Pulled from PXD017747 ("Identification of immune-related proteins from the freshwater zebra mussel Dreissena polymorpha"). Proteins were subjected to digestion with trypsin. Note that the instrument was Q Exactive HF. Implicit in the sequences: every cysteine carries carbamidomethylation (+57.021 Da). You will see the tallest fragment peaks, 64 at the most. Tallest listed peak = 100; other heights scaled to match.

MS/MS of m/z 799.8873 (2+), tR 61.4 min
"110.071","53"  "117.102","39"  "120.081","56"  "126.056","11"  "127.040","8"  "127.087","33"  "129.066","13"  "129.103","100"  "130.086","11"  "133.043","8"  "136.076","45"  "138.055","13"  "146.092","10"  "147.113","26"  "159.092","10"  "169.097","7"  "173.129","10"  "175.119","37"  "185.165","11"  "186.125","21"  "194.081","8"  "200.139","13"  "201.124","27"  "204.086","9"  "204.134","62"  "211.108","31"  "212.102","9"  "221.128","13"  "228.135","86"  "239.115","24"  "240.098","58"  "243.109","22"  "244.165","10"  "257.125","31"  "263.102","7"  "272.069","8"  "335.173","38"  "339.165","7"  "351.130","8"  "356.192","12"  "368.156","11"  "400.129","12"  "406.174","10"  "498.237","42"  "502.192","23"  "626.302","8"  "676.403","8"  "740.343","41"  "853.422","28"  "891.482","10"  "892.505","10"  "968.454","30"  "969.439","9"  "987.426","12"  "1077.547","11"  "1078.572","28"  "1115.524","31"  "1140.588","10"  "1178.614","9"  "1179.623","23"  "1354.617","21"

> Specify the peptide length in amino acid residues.
Residues: 13.

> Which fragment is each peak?
y1 +K at 147.113; y2 +G at 204.134; y3 +M at 335.173; y4 +Y at 498.237; y5 +Q at 626.302; y6 +N at 740.343; y7 +I at 853.422; y8 +D at 968.454; y9 +F at 1115.524; b2 +VQ at 228.135; b3 +Q at 356.192; y1-H2O at 129.103; y1-NH3 at 130.086; y2-H2O at 186.125; y11-NH3 at 1354.617; b2-NH3 at 211.108; b3-NH3 at 339.165; a2 at 200.139; internal-NQ at 243.109; internal-QQ at 257.125; internal-FD at 263.102; internal-NQY at 406.174; imm. F at 120.081; imm. Y at 136.076

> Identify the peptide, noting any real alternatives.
{"VQQQFDINQYMGK": "confident, 99%"}

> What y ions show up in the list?
y1, y2, y3, y4, y5, y6, y7, y8 and y9.

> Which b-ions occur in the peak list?
b2 and b3.

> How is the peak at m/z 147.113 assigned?
m/z 147.113, ion y1, the last residue (K), charge 1+.

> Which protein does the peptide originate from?
Apolipoprotein D (DPMN_046107, A0A9D4D684), residues 33 to 45.